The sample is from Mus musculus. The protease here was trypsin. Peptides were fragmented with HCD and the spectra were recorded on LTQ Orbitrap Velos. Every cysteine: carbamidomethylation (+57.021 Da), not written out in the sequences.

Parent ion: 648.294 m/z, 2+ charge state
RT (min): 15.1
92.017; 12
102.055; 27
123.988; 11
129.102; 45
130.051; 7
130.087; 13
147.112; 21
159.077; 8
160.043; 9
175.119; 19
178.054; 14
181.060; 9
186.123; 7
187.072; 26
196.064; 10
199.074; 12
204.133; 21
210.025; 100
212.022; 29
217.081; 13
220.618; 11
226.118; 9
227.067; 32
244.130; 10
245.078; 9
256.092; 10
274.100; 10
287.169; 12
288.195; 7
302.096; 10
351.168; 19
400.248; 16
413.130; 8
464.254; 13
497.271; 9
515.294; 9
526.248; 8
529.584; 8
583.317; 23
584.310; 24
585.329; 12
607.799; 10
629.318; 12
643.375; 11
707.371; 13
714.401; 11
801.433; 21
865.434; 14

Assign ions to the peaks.
  147.11 y1 +K
  204.13 y2 +G
  351.17 y3 +M[Oxidation]
  464.25 y4 +L
  707.37 y6 +DK
  865.43 y8 +SA
  526.25 y10++ +GE
  245.08 b2 +ED
  302.10 b3 +G
  129.10 y1-H2O
  130.09 y1-NH3
  186.12 y2-H2O
  287.17 y3-CH4SO
  643.38 y6-CH4SO
  227.07 b2-H2O
  413.13 b4-H2O
  102.06 a1
  217.08 a2
  274.10 a3

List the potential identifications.
EDGESADKLM[Oxidation]GK (0.99)

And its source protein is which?
Breakpoint cluster region protein (Bcr, Q6PAJ1), residues 988 to 999.

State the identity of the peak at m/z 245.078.
mz=245.078; ion=b2; description=the first 2 residues (ED), charge 1+